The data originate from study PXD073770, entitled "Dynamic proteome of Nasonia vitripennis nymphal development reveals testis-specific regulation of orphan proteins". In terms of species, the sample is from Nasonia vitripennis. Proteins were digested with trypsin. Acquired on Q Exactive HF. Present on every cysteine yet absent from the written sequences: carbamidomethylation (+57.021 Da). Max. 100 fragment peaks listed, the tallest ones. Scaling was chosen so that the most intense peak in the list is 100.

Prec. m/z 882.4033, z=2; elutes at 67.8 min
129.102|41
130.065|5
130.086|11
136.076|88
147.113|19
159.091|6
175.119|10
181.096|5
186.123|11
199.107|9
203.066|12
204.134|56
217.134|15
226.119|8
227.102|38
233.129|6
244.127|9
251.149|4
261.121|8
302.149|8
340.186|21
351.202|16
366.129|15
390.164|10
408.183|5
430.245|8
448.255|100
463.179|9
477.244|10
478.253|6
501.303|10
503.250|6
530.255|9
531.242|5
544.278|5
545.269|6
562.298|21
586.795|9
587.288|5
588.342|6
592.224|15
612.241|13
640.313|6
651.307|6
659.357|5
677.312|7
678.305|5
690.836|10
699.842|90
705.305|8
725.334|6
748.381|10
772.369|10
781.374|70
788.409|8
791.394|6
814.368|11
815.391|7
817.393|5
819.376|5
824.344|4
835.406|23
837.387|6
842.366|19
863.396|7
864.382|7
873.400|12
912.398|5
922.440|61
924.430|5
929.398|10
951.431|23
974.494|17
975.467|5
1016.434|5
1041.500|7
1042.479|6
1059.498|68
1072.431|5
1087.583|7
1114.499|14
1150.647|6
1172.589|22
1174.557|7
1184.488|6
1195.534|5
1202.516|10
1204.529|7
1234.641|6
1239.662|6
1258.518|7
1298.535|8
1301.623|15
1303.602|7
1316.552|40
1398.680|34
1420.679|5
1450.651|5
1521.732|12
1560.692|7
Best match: SDYPELHSSWNPFGK
Chance of being right: 99%
Formula: C81H110N20O25
Share of listed intensity explained: 76%
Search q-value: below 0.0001
Measured neutral mass: 1762.792 Da
Interpreted peaks:
- y4, 448.255
- y12++, 699.842
- immonium Y, 136.076
- y13++, 781.374
- y9, 1059.498
- y8, 922.440
- y2, 204.134
- y1-H2O, 129.102
- b11, 1316.552
- int(PE), 227.102
- y12, 1398.680
- y7, 835.406
- y10, 1172.589
- int(PEL), 340.186
- y5, 562.298
- y1, 147.113
- b7, 842.366
- y3, 351.202
- b3, 366.129
- y11, 1301.623
- b5, 592.224
- prec-H2O++, 873.400
- b2, 203.066
- a7, 814.368
- y2-H2O, 186.123
- y1-NH3, 130.086
- b8, 929.398
- y13-H2O++, 772.369
- b10, 1202.516
- int(PELH), 477.244
- y6, 748.381
- y12-H2O++, 690.836
- int(YPE), 390.164
- y9++, 530.255
- b4, 463.179
- int(PE-CO), 199.107
- y10++, 586.795
- b6, 705.305
- y4-H2O, 430.245
- int(PFG), 302.149
- int(YP), 261.121
- b11-H2O, 1298.535
- a6, 677.312
- y5-NH3, 545.269
- y9-NH3, 1042.479
- immonium W, 159.091
- int(YP-CO), 233.129
- int(YPEL), 503.250
- int(PELHSS), 651.307
- b9, 1016.434
- y7-H2O, 817.393
- int(LH), 251.149